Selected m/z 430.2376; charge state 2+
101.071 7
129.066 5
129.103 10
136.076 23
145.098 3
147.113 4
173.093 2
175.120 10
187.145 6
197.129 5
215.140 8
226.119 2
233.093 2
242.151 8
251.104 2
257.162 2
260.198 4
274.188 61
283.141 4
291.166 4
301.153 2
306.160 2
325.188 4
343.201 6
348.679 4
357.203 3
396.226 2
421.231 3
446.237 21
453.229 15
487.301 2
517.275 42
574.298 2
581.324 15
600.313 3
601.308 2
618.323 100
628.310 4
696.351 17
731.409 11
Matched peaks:
mz,ion
101.071,a2
129.066,b2
145.098,internal TA-28
173.093,internal TA
175.120,y1
187.145,internal IT-28
197.129,internal IT-18
215.140,internal IT
242.151,b3
257.162,y2-17
274.188,y2
301.153,y6-17(2+)
325.188,b4-18
343.201,b4
357.203,y7-18(2+)
396.226,b5-18
421.231,precursor-18(2+)
446.237,y4
517.275,y5
600.313,y6-18
618.323,y6
731.409,y7
Potential peptides:
1. GAITAGDVR, 99%
Precursor mass error: +5.5 ppm
Share of listed intensity explained: 72%
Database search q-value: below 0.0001
Protein: DNA-directed RNA polymerase subunit alpha (rpoA, Q72CF4)
Location: 120-128

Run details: Species in the dataset: Nitratidesulfovibrio vulgaris str. Hildenborough and Methanococcus maripaludis S2. The sample: material: whole cells; medium: CCMA medium, anaerobic, 37 °C; time: stationary phase. The enzyme used for digestion was trypsin. The fragmentation method was HCD, and the measurements were made on Orbitrap Exploris 480.